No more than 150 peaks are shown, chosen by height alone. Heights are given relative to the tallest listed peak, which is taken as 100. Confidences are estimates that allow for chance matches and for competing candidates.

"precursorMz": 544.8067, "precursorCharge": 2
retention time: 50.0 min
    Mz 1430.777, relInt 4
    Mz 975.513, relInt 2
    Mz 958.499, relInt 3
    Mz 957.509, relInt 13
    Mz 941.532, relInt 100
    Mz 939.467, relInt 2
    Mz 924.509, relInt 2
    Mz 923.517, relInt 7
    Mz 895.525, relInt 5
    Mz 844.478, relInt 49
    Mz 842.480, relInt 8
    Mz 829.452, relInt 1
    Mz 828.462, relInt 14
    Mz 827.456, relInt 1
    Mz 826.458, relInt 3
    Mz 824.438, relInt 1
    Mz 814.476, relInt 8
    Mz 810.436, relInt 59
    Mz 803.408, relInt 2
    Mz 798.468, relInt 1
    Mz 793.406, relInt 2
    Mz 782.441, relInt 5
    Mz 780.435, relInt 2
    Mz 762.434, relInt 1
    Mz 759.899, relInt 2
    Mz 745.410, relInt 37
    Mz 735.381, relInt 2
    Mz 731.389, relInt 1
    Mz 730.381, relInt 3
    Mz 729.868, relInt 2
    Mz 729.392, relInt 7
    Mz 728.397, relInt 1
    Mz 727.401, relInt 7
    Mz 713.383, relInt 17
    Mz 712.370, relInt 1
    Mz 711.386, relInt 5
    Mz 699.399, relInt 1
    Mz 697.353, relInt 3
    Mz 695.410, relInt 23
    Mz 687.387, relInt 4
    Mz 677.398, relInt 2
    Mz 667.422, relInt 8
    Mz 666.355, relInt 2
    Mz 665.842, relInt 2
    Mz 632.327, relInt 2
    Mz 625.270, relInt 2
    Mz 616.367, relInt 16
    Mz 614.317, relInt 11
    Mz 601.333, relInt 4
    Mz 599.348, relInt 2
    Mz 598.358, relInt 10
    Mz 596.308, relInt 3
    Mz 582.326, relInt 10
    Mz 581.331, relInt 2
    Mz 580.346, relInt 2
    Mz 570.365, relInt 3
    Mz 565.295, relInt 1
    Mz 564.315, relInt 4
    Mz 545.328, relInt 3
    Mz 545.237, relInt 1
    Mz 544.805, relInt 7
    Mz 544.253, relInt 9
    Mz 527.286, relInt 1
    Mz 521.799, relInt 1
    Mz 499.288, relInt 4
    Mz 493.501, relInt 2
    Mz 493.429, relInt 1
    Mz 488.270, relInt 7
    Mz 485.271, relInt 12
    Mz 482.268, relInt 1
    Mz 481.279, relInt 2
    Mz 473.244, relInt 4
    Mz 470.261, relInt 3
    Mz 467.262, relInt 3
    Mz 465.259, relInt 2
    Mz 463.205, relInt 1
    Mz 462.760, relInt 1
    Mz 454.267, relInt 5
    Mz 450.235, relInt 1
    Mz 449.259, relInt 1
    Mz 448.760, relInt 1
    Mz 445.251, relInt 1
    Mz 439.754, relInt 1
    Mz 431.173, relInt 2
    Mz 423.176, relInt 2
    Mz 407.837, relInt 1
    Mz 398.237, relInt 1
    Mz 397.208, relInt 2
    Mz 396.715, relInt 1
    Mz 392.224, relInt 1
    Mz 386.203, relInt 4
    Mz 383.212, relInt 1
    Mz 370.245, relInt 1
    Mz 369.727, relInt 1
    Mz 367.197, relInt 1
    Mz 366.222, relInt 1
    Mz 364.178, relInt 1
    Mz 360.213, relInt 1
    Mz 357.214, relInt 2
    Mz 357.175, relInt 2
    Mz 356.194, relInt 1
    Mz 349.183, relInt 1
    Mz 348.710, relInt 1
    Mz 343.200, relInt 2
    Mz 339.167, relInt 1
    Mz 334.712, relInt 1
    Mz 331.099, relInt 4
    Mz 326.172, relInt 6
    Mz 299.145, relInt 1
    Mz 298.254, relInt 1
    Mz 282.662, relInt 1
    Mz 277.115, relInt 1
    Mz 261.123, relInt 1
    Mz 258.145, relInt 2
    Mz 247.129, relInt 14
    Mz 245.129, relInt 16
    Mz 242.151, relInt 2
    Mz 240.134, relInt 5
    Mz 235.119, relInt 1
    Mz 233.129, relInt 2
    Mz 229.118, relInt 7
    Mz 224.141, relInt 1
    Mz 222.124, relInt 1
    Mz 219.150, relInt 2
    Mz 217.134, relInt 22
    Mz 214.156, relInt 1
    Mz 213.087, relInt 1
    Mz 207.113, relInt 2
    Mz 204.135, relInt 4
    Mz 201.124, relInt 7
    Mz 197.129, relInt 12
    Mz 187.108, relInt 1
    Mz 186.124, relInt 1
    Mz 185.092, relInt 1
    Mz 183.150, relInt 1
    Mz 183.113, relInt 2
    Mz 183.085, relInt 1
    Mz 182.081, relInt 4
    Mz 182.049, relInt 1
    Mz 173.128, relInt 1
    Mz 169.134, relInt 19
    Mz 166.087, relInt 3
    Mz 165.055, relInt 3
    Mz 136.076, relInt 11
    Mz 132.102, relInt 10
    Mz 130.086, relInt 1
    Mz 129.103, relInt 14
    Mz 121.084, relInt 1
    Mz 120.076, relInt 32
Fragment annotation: 132.102 = y1, 247.129 = y2, 360.213 = y3, 488.270 = y4, 616.367 = y5, 745.410 = y6, 844.478 = y7, 941.532 = y8, 245.129 = b2, 473.244 = b4, 601.333 = b5, 729.392 = b6, 842.480 = b7, 957.509 = b8, 229.118 = y2-18, 470.261 = y4-18, 598.358 = y5-18, 727.401 = y6-18, 826.458 = y7-18, 923.517 = y8-18, 924.509 = y8-17, 462.760 = y8-17^2, 711.386 = b6-18, 712.370 = b6-17, 356.194 = b6-18^2, 217.134 = a2, 544.805 = precursor^2, 169.134 = int PV-28, 197.129 = int PV, 214.156 = int QL-28, 240.134 = int EK-18, 242.151 = int QL, 258.145 = int EK, 326.172 = int PVE, 357.175 = int QLD, 357.214 = int VEK, 370.245 = int KQL, 386.203 = int EKQ, 454.267 = int PVEK, 485.271 = int VEKQ, 499.288 = int EKQL, 582.326 = int PVEKQ, 695.410 = int PVEKQL, 827.456 = y7-18 M+1
Sequence: FPVEKQLDL (very high, 99%)
Mods: none
Precursor error: +6.9 ppm
Explained intensity: 57%
Bonds covered: 8 of 8
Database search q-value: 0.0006
Source protein: Programmed cell death 1 ligand 1 (CD274, Q9NZQ7)
Protein positions: 42-50
Residues whose order the peaks leave open: none

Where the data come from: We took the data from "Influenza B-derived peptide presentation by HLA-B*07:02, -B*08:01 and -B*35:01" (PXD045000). The sample under study is from Homo sapiens. The study identifies influenza B virus peptides presented by HLA-B*07:02, -B*08:01 and -B*35:01, using C1R B-lymphoblastoid cells transfected with each allele, infected with influenza B or left uninfected, and profiling HLA class I immunopeptidomes. This deposit holds the uninfected C1R.B*07:02 and C1R.B*35:01 samples, each split into 9 peptide fraction pools. The sample: strain: C1R.B*35:01; material: B-lymphoblastoid cells; genotype: transfected with HLA-B*35:01; treatment: uninfected; extract: HLA class I peptides immunopurified with W6/32 antibody; fraction: pool 3. The peptides went into the measurement without being digested by a protease. MS instrument: Q Exactive.